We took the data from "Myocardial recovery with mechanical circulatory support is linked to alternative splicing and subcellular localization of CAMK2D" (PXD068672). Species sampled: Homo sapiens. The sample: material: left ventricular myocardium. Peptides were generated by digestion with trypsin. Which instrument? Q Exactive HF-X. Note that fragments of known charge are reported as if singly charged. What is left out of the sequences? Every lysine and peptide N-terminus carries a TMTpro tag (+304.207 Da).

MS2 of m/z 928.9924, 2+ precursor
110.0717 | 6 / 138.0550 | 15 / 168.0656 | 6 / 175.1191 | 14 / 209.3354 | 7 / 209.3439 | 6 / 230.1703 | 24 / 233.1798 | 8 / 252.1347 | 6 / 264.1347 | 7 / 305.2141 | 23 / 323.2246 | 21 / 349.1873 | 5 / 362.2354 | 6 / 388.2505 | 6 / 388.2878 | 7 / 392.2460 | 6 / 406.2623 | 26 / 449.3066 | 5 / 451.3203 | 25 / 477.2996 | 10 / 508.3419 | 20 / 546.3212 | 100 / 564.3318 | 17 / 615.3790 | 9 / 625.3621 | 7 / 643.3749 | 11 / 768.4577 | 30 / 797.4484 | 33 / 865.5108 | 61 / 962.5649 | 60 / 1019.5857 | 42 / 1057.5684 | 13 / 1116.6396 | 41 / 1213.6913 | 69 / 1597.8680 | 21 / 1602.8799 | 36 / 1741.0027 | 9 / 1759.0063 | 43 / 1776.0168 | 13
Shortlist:
  TAS[Phospho]PPGPPPYGK - 99%
Molecular formula: C70[13C]14H132N15[15N]4O25P
Calculated monoisotopic mass: 1855.9730 Da
Cleavages seen: 10 of 11
Species: Homo sapiens
Neutral mass: 1855.970 Da
Peak identities: 252.13 (internal PPG), 305.21 (cleaved tag), 349.19 (internal PPGP), 406.26 (b1), 449.31 (a2), 451.32 (y1), 477.30 (b2), 508.34 (y2), 546.32 (b3-H3PO4), 643.37 (b4-H3PO4), 768.46 (y4), 797.45 (b6-H3PO4), 865.51 (y5), 962.56 (y6), 1019.59 (y7), 1116.64 (y8), 1213.69 (y9)